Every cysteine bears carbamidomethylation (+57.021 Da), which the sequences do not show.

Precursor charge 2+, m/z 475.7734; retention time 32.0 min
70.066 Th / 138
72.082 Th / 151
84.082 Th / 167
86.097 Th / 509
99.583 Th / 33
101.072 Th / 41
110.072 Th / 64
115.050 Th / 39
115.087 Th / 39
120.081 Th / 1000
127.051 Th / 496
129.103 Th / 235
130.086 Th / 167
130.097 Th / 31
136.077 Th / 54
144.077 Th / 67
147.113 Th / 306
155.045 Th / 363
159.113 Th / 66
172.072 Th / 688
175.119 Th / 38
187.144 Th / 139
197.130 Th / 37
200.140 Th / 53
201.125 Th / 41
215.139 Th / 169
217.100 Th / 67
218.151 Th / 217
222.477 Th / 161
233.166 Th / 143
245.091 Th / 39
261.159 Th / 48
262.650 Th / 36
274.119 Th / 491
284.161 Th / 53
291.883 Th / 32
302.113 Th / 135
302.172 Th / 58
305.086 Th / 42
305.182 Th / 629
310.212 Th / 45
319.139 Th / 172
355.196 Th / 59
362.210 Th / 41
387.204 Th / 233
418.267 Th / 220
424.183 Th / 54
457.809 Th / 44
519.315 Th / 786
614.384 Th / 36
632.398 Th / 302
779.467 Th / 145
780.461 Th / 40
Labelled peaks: 147.113 is y1; 218.151 is y2; 305.182 is y3; 418.267 is y4; 519.315 is y5; 632.398 is y6; 779.467 is y7; 172.072 is b2; 319.139 is b3; 129.103 is y1-18; 130.086 is y1-17; 200.140 is y2-18; 201.125 is y2-17; 614.384 is y6-18; 155.045 is b2-17; 302.113 is b3-17; 144.077 is a2; 187.144 is LT-28 internal; 197.130 is LT-18 internal; 215.139 is LT internal; 233.166 is FL-28 internal; 261.159 is FL internal; 284.161 is TLS-18 internal; 302.172 is TLS internal; 362.210 is FLT internal; 84.082 is immonium K-17; 86.097 is immonium L/I; 120.081 is immonium F
Leading candidate: GNFLTLSAK
Reliability: 99%
Modified residues: none
Formula: C43H71N11O13
Precursor error: +9.4 ppm
Share of listed intensity explained: 73%
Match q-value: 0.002
Observed mass: 949.532 Da

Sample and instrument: The sample derives from Sordaria macrospora. The sample: genotype: wild type; medium: SWG medium. The proteins were cleaved with trypsin. Acquisition details: instrument Q Exactive HF, fragmentation HCD.